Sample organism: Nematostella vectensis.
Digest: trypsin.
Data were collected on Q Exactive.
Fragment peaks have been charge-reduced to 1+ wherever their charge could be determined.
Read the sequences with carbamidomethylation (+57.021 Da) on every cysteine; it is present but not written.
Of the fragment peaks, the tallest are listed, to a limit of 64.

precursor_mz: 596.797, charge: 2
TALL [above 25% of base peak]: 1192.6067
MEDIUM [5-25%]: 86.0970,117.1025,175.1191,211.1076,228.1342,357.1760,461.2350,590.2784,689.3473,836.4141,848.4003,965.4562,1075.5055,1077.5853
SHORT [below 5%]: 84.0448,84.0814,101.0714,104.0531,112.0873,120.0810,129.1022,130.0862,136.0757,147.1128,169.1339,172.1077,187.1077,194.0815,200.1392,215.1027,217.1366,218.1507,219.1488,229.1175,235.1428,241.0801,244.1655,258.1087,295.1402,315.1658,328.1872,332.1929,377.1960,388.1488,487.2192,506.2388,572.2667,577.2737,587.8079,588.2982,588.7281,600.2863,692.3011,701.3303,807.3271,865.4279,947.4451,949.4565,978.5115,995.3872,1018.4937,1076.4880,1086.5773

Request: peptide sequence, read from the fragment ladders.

Precursor: m/z 596.797; charge: 2+; neutral mass: 1191.579 Da.

y ladder (C-terminus first), start = water + proton (19.018):
y1 147.1128: +128.0950 = K
y2 218.1507: +71.0379 = A
y3 332.1929: +114.0422 = N
y4 461.2350: +129.0421 = E
y5 590.2784: +129.0434 = E
y6 689.3473: +99.0689 = V
y7 836.4141: +147.0668 = F
y8 965.4562: +129.0421 = E
Between the last y ion and the whole peptide (MH+): 227.13 = a gap consistent with A + R, or L/I + N, or Q + V

Series: b; read from: N-terminus; start: a proton (1.007):
b2 228.1342: +227.1269 = a gap consistent with A + R, or L/I + N, or Q + V
b3 357.1760: +129.0418 = E

What the steps support is <gap 227.1269>EFVEENAK; they leave the rest open.

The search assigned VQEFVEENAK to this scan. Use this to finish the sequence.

VQ weighs 227.127, for the gap of 227.1269.
Whole peptide: calculated 1191.577 Da, measured 1191.579.

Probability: 0.99
Marked peaks:
ion	m/z
imm. E-H2O	84.0448
imm. K-NH3	84.0814
imm. Q	101.0714
imm. F	120.0810
y1-H2O	129.1022
y1-NH3	130.0862
y1	147.1128
a2	200.1392
b2-NH3	211.1076
y2	218.1507
b2	228.1342
y3-NH3	315.1658
y3	332.1929
b3	357.1760
y4	461.2350
b4-NH3	487.2192
y5-H2O	572.2667
y5	590.2784
y6	689.3473
y7	836.4141
y8-H2O	947.4451
y8	965.4562
y9-H2O	1075.5055
y9-NH3	1076.4880